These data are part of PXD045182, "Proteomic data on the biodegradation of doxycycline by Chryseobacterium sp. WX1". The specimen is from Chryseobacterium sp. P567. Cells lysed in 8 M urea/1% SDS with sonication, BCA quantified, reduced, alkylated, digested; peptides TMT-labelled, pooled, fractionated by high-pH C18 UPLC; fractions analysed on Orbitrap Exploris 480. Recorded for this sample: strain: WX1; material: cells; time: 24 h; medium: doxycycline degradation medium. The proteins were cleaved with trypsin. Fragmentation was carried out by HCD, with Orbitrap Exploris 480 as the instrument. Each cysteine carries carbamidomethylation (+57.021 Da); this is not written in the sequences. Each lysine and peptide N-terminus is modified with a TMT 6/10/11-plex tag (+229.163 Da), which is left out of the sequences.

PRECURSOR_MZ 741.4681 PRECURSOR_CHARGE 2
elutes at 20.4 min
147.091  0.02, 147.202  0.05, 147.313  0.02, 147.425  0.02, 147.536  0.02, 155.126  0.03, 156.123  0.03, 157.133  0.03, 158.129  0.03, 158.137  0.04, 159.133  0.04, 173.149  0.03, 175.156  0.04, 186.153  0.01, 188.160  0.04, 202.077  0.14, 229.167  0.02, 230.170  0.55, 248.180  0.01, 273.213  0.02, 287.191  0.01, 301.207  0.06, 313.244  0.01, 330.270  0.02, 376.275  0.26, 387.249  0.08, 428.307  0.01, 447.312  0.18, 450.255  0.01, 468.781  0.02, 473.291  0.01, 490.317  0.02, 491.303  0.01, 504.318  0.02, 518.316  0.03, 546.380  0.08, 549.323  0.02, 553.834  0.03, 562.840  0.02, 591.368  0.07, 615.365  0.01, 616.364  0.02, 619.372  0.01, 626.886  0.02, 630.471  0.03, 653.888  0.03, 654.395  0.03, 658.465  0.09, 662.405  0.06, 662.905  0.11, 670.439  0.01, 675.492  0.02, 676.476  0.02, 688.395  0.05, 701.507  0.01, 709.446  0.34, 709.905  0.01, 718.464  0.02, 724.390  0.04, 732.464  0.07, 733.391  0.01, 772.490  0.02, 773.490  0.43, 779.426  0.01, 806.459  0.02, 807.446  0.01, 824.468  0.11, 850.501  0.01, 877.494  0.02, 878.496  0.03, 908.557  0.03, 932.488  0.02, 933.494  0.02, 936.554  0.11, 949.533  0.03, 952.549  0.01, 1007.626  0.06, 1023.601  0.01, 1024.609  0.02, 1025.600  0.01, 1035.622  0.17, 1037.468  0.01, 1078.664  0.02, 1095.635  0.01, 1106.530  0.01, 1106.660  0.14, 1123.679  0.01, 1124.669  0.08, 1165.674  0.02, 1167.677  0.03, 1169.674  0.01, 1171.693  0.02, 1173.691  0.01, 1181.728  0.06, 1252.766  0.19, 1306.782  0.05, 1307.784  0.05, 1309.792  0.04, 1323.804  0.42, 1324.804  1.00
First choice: AKDYVAK
Probability correct: 99%
PTMs: only the fixed ones | Molecular formula: C60[13C]12H119N12[15N]3O17 | Precursor error: -0.4 ppm | Matched intensity: 46% | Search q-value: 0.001 | Neutral mass: 1480.922 Da | Residues whose order the peaks leave open: none
Interpreted peaks: 230.17 -> tag ion; 773.49 -> b3; 709.45 -> y4; 376.28 -> y1; 447.31 -> y2; 1035.62 -> b5; 1106.66 -> b6; 936.55 -> b4; 824.47 -> y5; 658.47 -> b2; 546.38 -> y3; 732.46 -> precursor-18(2+); 591.37 -> y6(2+); 1181.73 -> y6; 301.21 -> b1; 1007.63 -> a5; 630.47 -> a2; 518.32 -> b5(2+); 908.56 -> a4; 553.83 -> b6(2+); 273.21 -> a1; 1078.66 -> a6; 806.46 -> y5-18; 468.78 -> b4(2+); 807.45 -> y5-17